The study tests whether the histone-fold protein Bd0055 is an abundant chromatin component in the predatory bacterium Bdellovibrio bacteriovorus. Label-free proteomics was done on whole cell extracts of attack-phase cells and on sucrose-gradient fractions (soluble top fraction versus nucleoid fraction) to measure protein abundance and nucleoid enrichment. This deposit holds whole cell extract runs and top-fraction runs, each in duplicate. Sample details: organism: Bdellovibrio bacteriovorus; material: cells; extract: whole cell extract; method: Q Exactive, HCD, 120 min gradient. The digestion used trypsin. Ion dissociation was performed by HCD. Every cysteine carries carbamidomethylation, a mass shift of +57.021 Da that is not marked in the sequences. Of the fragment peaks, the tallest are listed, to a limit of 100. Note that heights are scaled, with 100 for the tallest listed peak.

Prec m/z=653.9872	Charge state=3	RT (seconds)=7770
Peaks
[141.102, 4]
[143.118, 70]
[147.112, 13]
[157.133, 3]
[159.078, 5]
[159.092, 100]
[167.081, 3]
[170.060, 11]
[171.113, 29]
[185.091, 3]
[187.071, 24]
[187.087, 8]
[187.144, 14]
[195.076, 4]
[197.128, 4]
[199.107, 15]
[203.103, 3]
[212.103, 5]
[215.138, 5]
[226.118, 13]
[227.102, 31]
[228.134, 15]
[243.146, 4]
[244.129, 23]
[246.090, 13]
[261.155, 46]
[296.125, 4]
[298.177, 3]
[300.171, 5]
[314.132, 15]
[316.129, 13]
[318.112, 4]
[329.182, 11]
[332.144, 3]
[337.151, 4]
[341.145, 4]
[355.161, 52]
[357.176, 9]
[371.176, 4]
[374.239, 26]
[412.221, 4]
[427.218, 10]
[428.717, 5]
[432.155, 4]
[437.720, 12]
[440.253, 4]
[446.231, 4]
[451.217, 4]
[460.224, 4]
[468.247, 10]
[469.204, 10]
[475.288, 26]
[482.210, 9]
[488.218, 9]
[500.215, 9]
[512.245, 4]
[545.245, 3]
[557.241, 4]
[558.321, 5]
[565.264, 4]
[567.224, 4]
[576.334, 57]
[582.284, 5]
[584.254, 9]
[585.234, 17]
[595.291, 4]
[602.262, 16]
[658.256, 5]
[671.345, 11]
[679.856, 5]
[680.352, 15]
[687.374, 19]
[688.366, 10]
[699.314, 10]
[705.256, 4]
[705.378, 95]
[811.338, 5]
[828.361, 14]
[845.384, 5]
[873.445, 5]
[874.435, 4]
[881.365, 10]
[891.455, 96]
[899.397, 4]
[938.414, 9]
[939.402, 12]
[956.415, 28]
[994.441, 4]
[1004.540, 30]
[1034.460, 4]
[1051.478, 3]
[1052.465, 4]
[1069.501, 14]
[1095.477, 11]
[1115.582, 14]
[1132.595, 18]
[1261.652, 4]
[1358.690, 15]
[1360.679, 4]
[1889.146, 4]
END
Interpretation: GLGEMNPEQLWETTLNK (very strong, 99%)
Mods: none
Monoisotopic mass: 1958.9408 Da
Mass error: -0.5 ppm
Backbone bonds with an ion: 15 of 16
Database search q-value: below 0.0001
Observed mass: 1958.940 Da
Order not fixed by the main ion series: G1-L2
Assigned peaks: 147.112 = y1, 261.155 = y2, 374.239 = y3, 475.288 = y4, 576.334 = y5, 705.378 = y6, 891.455 = y7, 446.231 = y7(2+), 1004.540 = y8, 1132.595 = y9, 1261.652 = y10, 1358.690 = y11, 679.856 = y11(2+), 171.113 = b2, 228.134 = b3, 357.176 = b4, 488.218 = b5, 602.262 = b6, 699.314 = b7, 828.361 = b8, 956.415 = b9, 1069.501 = b10, 243.146 = y2-H2O, 244.129 = y2-NH3, 558.321 = y5-H2O, 687.374 = y6-H2O, 873.445 = y7-H2O, 874.435 = y7-NH3, 437.720 = y7-NH3(2+), 1115.582 = y9-NH3, 671.345 = y11-NH3(2+), 584.254 = b6-H2O, 585.234 = b6-NH3, 811.338 = b8-NH3, 938.414 = b9-H2O, 1051.478 = b10-H2O, 1052.465 = b10-NH3, 143.118 = a2, 329.182 = a4, 460.224 = a5, 159.078 = GE-CO internal, 185.091 = TT-H2O internal, 187.071 = GE internal, 187.144 = TL-CO internal, 197.128 = TL-H2O internal, 199.107 = PE-CO internal, 203.103 = TT internal, 212.103 = NP internal, 215.138 = TL internal, 227.102 = PE internal, 246.090 = MN internal, 300.171 = LW internal, 314.132 = ETT-H2O internal, 316.129 = WE internal, 318.112 = GEM internal, 332.144 = ETT internal, 337.151 = PEQ-H2O internal, 341.145 = NPE internal, 355.161 = PEQ internal, 432.155 = GEMN internal, 468.247 = PEQL internal, 469.204 = NPEQ internal, 159.092 = Imm-W